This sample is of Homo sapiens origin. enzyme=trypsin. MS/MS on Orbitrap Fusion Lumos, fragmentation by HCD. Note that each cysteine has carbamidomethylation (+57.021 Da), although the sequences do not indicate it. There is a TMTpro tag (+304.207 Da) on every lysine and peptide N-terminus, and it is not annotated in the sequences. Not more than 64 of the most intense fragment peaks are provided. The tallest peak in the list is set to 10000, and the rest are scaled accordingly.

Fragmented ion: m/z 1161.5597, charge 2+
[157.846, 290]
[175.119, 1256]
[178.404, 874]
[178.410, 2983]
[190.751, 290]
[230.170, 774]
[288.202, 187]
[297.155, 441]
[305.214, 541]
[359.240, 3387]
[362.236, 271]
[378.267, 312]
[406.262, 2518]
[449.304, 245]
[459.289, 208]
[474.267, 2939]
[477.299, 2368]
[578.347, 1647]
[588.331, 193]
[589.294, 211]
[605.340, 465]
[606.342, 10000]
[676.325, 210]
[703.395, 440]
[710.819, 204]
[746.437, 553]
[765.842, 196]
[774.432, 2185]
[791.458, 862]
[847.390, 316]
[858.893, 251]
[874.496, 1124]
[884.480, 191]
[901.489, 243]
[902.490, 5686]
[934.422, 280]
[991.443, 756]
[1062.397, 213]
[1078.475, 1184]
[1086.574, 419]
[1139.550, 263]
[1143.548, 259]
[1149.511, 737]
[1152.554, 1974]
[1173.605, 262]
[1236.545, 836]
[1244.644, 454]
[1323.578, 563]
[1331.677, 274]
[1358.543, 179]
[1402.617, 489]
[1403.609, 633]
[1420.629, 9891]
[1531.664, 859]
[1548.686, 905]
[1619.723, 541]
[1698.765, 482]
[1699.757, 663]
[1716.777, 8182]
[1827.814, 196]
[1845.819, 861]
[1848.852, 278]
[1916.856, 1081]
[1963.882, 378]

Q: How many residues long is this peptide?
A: 21 residues.

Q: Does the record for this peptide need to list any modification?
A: No, none.

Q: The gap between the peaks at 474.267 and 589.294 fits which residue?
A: A difference of 115.027 is observed; it matches aspartate (D), residue mass 115.027.

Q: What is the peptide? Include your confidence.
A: TAEPAQPSSASGSGNSDDAIR [99%]

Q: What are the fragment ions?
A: {"606.342": "b(3)", "1420.629": "y(15)", "1716.777": "y(18)", "902.490": "b(6)", "359.240": "y(3)", "474.267": "y(4)", "406.262": "b(1)", "477.299": "b(2)", "774.432": "b(5)", "1152.554": "prec-H2O 2+", "578.347": "a(3)", "175.119": "y(1)", "1078.475": "y(11)", "874.496": "a(6)", "1916.856": "y(20)", "1548.686": "y(16)", "1845.819": "y(19)", "1531.664": "y(16)-NH3", "1236.545": "y(13)", "991.443": "y(10)", "1149.511": "y(12)", "1699.757": "y(18)-NH3", "1403.609": "y(15)-NH3", "1323.578": "y(14)", "746.437": "a(5)", "305.214": "whole tag", "1619.723": "y(17)", "1402.617": "y(15)-H2O", "1698.765": "y(18)-H2O", "1244.644": "b(10)", "297.155": "PAQ internal", "703.395": "b(4)", "1086.574": "b(8)", "1963.882": "b(18)", "847.390": "y(8)", "378.267": "a(1)", "934.422": "y(9)", "1848.852": "b(17)", "1331.677": "b(11)", "1173.605": "b(9)", "858.893": "y(18) 2+", "449.304": "a(2)", "589.294": "y(5)", "676.325": "y(6)", "459.289": "b(2)-H2O", "710.819": "y(15) 2+", "1827.814": "y(19)-H2O", "765.842": "y(16)-H2O 2+", "588.331": "b(3)-H2O", "884.480": "b(6)-H2O", "288.202": "y(2)"}